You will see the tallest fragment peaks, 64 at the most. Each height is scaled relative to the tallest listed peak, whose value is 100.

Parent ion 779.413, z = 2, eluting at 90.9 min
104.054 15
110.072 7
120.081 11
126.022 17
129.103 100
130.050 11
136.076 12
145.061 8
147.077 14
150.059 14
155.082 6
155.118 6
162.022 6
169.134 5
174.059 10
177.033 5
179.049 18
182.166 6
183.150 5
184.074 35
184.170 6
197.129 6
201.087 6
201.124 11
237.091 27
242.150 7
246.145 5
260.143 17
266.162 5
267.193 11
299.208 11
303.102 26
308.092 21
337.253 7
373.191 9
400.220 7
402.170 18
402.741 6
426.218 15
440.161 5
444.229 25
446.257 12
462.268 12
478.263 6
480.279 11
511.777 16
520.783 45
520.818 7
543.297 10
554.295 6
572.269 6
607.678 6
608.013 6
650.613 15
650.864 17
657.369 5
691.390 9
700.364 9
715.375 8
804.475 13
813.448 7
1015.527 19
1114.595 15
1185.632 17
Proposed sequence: (+42.01)-AMKAVCVLKGDGPVQ
P(correct): 0.99
Next best: none found
PTMs: acetylation on the N-terminus; Monoisotopic mass: 1556.8055 Da; Explained intensity: 24%; Taxon: Mus musculus; Neutral mass: 1556.811 Da; Order not shown by the fragments: A1-M2, C6-V7, G10-D11, G12-P13
Peak assignments: 147.077 (y1); 246.145 (y2); 400.220 (y4); 572.269 (y6); 700.364 (y7); 813.448 (y8); 1015.527 (y10); 1114.595 (y11); 1185.632 (y12); 657.369 (y13++); 373.191 (b3); 444.229 (b4); 543.297 (b5); 130.050 (y1-NH3); 426.218 (b4-H2O); 299.208 (int(KAV)); 104.054 (imm. M)

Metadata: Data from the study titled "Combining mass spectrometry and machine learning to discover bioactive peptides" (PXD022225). Sample: Mus musculus. Conditions of this sample: material: liver; strain: C57BL/KS; genotype: Lepr db/+; health: lean control; time: age 15 weeks. No digest: the peptides were measured without adding a protease. The fragments were produced by HCD.